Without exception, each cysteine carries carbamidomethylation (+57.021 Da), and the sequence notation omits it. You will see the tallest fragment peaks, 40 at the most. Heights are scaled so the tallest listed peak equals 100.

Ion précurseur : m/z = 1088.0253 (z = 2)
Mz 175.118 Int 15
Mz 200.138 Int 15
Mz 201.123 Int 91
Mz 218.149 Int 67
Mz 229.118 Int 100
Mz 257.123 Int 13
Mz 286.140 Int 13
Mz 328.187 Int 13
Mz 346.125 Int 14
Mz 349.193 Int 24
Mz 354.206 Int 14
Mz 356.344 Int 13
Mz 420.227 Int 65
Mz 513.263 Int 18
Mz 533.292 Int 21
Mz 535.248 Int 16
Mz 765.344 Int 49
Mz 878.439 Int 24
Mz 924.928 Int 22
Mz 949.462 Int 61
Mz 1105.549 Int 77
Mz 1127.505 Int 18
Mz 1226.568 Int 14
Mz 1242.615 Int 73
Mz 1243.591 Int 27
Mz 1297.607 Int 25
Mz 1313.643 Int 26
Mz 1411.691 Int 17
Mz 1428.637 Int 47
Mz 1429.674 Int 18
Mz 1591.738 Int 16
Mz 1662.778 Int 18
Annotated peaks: 218.149 (y(2)) | 349.193 (y(3)) | 420.227 (y(4)) | 765.344 (y(7)) | 878.439 (y(8)) | 949.462 (y(9)) | 1105.549 (y(11)) | 1242.615 (y(12)) | 1313.643 (y(13)) | 1591.738 (y(15)) | 1662.778 (y(16)) | 229.118 (b(2)) | 328.187 (b(3)) | 513.263 (b(6)) | 1127.505 (b(12)) | 1226.568 (b(13)) | 1297.607 (b(14)) | 200.138 (y(2)-H2O) | 201.123 (a(2)) | 257.123 (GGAA internal) | 346.125 (TDE internal)
Leading candidate: DLVGGAAYDAHGVAITDEAMAK (confidence 98%)
Modifications: none; Theoretical neutral mass: 2174.0314 Da; Precursor error: +2.1 ppm; Cleavages seen: 14 of 21; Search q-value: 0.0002; Source protein: 3-isopropylmalate dehydrogenase (leuB, A0A1I7NSU4); Position in protein: 43-64; Precursor neutral mass: 2174.036 Da; Order taken from the database: D1-L2, G4-A6, Y8-D9, T16-E18, A21-K22

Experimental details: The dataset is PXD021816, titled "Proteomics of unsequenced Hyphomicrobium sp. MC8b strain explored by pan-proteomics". The specimen is from Hyphomicrobium sp. MC8b. Sample details: strain: MC8b; material: cells; medium: mineral minimal medium; time: exponential phase; genome: PRJEB40967. Enzyme used for proteolysis: trypsin. The experiment used Q Exactive HF as its mass spectrometer.